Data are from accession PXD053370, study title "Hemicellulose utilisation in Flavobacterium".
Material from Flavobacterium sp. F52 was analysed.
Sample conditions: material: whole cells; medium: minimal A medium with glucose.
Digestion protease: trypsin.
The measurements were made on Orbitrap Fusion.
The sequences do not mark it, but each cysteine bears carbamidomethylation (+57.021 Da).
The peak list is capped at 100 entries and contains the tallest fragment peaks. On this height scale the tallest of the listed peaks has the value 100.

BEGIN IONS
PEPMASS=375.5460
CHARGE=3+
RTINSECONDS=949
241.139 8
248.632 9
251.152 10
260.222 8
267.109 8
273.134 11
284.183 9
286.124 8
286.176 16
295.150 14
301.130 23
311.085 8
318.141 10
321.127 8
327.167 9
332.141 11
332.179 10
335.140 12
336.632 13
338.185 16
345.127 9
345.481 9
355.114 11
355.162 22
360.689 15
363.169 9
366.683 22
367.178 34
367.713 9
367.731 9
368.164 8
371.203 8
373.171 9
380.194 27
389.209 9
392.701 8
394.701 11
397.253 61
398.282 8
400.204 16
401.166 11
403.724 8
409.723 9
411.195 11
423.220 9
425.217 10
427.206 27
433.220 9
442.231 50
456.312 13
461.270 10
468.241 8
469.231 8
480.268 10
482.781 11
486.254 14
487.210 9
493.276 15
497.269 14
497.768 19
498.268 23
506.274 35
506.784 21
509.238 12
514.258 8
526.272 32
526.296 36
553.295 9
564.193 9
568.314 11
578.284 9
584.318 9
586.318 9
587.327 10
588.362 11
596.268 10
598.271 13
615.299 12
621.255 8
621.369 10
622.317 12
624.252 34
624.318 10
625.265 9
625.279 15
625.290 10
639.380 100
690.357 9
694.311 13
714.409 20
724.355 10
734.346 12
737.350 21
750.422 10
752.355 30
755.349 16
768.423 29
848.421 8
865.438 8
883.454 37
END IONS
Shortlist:
- LKDELEHLK - 99%
Elemental formula: C50H85N13O16; Theoretical neutral mass: 1123.6237 Da; Explained intensity: 35%; Bond coverage: 7 of 8; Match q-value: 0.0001; Source protein: Transcription elongation factor GreA (greA, A0A1G5AN50); Observed mass: 1123.616 Da; Stretches of unproven order: L8-K9
Fragment assignments:
int(KDE-H2O)	355.162
int(KDE)	373.171
int(LEH)	380.194
y3	397.253
b7++	433.220
y7++	442.231
b4-H2O	468.241
b4-NH3	469.231
b4	486.254
int(LEHL)	493.276
y8-H2O++	497.269
y8-NH3++	497.768
y8-NH3++ isotope	498.268
y8++	506.274
y4	526.296
y5-H2O	621.369
y5	639.380
y6	768.423
b7	865.438
y7	883.454